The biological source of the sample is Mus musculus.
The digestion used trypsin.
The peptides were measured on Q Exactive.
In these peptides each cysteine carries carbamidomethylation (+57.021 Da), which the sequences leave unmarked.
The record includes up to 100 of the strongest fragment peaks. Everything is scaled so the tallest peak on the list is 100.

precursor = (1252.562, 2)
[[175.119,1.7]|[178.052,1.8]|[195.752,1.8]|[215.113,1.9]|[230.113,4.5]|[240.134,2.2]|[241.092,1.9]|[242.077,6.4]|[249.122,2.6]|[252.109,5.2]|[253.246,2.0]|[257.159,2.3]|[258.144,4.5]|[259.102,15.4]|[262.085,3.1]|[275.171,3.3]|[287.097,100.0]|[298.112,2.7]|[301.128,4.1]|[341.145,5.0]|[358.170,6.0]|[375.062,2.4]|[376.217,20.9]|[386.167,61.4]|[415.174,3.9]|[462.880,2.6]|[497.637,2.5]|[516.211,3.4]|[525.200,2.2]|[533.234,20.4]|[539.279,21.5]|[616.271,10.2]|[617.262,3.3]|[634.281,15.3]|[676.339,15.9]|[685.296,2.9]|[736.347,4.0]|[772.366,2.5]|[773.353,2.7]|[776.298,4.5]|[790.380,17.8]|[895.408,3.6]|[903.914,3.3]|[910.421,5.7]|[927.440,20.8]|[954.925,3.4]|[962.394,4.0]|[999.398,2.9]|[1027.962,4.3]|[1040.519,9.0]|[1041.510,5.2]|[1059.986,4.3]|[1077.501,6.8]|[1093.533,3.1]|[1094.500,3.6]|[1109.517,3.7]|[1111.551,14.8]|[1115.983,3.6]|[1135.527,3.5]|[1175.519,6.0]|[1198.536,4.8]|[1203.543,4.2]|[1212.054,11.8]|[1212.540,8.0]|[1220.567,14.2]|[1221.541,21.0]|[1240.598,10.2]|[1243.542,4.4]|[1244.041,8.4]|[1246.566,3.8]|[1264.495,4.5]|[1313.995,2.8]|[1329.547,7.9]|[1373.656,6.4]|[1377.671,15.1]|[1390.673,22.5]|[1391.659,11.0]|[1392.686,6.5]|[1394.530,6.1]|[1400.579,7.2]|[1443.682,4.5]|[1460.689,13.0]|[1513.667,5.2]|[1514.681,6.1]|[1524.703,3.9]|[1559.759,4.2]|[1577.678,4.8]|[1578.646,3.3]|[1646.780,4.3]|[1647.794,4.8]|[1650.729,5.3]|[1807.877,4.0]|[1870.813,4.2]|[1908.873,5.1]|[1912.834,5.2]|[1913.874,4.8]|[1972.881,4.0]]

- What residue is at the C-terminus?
  Lysine, symbol K.

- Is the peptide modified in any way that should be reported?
  Yes. Modification(s): oxidation on M10.

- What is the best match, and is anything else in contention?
  EGNVFSCSVM[Oxidation]HEALHNHYTQK
Assignment confidence: 99%
Could also be: none in contention

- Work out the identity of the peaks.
  257.159	y2-H2O
258.144	y2-NH3
275.171	y2
376.217	y3
415.174	NHY internal
539.279	y4
616.271	b6-H2O
617.262	b6-NH3
634.281	b6
676.339	y5
772.366	y6-H2O
773.353	y6-NH3
776.298	b7-H2O
790.380	y6
910.421	y7-NH3
927.440	y7
962.394	b9-H2O
1040.519	y8
1093.533	y9-H2O
1111.551	y9
1240.598	y10
1243.542	prec-H2O 2+
1244.041	prec-NH3 2+
1264.495	b11
1329.547	b12-CH4SO
1377.671	y11
1400.579	b13-CH4SO
1460.689	y12-CH4SO
1513.667	b14-CH4SO
1514.681	b14-CH4SO isotope
1524.703	y12
1559.759	y13-CH4SO
1577.678	b14
1650.729	b15-CH4SO
1870.813	y15